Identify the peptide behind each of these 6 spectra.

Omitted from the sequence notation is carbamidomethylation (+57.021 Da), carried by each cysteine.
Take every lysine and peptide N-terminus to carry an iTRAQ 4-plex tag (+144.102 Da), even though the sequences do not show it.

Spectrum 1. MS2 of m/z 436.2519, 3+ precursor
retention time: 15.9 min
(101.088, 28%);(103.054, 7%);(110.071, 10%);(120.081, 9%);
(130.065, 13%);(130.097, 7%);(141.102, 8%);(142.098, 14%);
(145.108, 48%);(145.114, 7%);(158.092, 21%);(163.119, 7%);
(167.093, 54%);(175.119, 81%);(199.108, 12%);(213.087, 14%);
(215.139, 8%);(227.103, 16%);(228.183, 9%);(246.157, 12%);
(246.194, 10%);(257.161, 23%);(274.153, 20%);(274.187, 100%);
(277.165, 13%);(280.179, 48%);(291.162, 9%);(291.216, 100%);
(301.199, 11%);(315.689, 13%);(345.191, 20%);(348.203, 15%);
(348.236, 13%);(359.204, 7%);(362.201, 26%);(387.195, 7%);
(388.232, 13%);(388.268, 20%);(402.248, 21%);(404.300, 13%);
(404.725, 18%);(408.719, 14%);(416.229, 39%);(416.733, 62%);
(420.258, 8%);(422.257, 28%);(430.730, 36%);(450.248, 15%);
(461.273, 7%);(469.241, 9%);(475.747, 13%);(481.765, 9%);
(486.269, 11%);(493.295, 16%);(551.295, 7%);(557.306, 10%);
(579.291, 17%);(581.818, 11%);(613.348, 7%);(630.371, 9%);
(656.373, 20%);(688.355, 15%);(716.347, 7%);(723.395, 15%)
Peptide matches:
1) SLAMTKPDR 90%
Annotated peaks:
145.11	whole tag
158.09	y1-NH3+
175.12	y1+
359.20	y8+++
387.20	y3+
388.27	a3+
481.77	y7++

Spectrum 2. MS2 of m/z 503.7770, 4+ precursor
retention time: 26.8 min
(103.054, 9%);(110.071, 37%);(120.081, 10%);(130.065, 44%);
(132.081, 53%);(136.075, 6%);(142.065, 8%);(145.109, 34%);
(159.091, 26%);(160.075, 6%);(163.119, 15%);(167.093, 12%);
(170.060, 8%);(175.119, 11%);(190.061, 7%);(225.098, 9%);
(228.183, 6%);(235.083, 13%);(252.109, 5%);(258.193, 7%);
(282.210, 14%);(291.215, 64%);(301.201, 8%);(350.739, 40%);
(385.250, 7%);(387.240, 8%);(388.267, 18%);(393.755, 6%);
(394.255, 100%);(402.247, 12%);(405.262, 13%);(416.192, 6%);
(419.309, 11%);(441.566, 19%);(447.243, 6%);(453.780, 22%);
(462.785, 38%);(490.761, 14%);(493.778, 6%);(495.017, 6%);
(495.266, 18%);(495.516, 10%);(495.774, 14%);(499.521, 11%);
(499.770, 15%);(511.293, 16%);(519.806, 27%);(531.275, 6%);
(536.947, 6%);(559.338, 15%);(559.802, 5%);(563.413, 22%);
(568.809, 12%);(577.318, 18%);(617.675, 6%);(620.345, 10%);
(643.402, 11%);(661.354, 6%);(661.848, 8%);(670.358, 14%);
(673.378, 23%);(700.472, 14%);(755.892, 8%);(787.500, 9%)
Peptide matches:
1) IFPGNWDNHSHKK 99%
Annotated peaks:
110.07	H immonium
120.08	F immonium
145.11	whole tag
159.09	W immonium
225.10	int(HS)
252.11	int(NH)
258.19	b1+
282.21	y2++
291.22	y1+
350.74	y3++
385.25	y4-H2O++
394.26	y4++
405.26	b2+
416.19	int(FPGN)
447.24	y8+++
453.78	y5-H2O++
462.79	y5++
499.52	parent-NH3++++
499.77	parent-NH3++++ 13C
511.29	y6-NH3++
519.81	y6++
559.34	b4+
563.41	y2+
568.81	y7-NH3++
577.32	y7++
661.35	y8-H2O++
661.85	y8-NH3++
670.36	y8++
673.38	b5+
700.47	y3+
755.89	y10++
787.50	y4+

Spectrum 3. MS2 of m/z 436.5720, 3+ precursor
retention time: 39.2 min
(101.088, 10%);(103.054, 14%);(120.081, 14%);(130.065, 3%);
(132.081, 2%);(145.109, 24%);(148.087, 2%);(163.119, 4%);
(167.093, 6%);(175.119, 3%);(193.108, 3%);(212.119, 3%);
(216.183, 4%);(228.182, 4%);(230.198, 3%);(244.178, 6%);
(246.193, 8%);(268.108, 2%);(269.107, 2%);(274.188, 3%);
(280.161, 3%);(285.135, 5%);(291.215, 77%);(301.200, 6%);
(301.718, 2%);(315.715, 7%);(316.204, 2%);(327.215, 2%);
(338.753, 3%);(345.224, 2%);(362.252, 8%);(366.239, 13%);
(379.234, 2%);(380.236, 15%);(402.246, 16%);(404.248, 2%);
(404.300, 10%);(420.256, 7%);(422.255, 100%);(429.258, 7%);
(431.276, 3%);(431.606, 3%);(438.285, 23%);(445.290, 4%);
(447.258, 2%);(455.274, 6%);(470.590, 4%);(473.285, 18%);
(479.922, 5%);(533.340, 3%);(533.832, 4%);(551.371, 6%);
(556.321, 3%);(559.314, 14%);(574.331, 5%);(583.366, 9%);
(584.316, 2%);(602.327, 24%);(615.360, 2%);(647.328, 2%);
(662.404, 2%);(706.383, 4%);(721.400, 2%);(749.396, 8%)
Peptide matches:
1) VTQEFHMK 99%
Annotated peaks:
120.08	F immonium
145.11	whole tag
216.18	a1+
244.18	b1+
269.11	int(HM)
274.19	y1-NH3+
280.16	y3++
285.14	int(FH)
291.22	y1+
327.22	b2-H2O+
345.22	b2+
404.25	y2-H2O+
422.26	y2+
445.29	a3+
455.27	b3-H2O+
473.29	b3+
559.31	y3+
574.33	a4+
584.32	b4-H2O+
602.33	b4+
706.38	y4+
721.40	a5+
749.40	b5+

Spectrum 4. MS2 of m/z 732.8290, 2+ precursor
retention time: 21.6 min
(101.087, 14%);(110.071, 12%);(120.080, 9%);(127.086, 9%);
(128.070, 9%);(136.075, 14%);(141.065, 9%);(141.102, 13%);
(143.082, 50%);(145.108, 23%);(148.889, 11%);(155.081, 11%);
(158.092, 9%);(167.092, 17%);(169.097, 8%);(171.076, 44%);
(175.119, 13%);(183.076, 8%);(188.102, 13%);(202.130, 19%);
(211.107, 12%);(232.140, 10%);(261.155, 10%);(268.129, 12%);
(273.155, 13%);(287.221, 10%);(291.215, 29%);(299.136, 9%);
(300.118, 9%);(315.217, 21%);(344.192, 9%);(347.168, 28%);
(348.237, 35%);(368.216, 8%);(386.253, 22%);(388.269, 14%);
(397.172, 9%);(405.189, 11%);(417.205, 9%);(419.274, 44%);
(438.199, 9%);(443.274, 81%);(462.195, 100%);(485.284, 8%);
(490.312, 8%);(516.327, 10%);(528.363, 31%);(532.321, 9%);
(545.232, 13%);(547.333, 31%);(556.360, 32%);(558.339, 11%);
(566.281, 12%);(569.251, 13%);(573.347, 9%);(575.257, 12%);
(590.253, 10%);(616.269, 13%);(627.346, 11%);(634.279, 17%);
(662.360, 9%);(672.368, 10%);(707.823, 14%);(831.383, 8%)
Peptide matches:
1) SDDTAVYYCAR 99%
Annotated peaks:
136.08	Y immonium
145.11	whole tag
158.09	y1-NH3+
175.12	y1+
232.14	b1+
347.17	b2+
462.20	b3+
545.23	b4-H2O+
569.25	y4+
616.27	b5-H2O+
634.28	b5+
831.38	y6+

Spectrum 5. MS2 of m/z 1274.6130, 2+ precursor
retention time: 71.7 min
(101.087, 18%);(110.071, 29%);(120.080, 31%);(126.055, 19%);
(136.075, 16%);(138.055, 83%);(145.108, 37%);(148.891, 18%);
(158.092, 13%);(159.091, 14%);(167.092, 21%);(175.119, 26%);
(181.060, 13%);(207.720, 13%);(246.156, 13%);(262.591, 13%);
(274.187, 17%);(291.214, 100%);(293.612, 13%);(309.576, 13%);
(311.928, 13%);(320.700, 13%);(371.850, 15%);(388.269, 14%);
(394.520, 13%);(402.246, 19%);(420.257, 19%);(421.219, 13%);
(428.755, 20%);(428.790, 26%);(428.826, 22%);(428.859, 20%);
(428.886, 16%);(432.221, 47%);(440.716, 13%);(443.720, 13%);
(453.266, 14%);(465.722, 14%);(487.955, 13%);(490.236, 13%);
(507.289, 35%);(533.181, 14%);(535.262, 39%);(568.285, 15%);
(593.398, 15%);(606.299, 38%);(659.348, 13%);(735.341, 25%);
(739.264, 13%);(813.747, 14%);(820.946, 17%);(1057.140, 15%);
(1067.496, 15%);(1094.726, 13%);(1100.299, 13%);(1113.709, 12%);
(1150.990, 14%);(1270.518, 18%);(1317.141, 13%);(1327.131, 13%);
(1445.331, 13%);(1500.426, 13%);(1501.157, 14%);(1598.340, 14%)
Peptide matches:
1) EFNAETFTFHADICTLSEK 90%
Annotated peaks:
110.07	H immonium
120.08	F immonium
145.11	whole tag
246.16	a1+
274.19	y1-NH3+
291.21	y1+
402.25	y2-H2O+
420.26	y2+
421.22	b2+
507.29	y3+
535.26	b3+
606.30	b4+
735.34	b5+

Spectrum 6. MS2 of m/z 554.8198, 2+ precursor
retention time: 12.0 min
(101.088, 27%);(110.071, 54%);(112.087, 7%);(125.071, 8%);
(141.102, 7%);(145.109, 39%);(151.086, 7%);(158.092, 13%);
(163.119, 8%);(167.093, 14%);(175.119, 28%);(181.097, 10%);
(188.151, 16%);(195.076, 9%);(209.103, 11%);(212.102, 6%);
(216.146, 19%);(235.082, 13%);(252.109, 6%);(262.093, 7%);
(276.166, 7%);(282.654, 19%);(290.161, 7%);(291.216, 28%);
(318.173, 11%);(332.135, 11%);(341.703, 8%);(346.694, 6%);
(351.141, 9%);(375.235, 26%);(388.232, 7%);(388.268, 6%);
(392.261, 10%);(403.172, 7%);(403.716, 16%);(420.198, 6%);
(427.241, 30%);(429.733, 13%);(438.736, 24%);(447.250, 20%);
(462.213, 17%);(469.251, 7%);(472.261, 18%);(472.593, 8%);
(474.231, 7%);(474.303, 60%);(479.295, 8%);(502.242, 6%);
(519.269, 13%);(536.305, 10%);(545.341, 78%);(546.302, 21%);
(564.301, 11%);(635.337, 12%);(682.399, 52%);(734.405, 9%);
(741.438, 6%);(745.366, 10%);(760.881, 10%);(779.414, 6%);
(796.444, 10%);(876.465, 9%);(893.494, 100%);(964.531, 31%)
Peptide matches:
1) APNHAVVTR 99%
Annotated peaks:
110.07	H immonium
112.09	R-NH3 immonium
145.11	whole tag
158.09	y1-NH3+
175.12	y1+
188.15	a1+
209.10	int(HA)
212.10	int(PN)
216.15	b1+
252.11	int(NH)
276.17	y2+
282.65	b4++
318.17	b5++
341.70	y6++
375.24	y3+
420.20	int(PNHA)
427.24	b3+
438.74	y8-NH3++
447.25	y8++
474.30	y4+
519.27	int(PNHAV)
536.31	a4+
545.34	y5+
546.30	parent-NH3++
564.30	b4+
635.34	b5+
682.40	y6+
734.41	b6+
779.41	y7-NH3+
796.44	y7+
876.47	y8-NH3+
893.49	y8+

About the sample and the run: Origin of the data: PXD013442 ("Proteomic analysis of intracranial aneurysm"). The sample analysed here came from Homo sapiens. Sample details: material: brain vessel tissue; groups in itraq mix: control and three intracranial aneurysm subgroups (pooled). Digest: trypsin. Instrument = LTQ Orbitrap; fragmentation = HCD.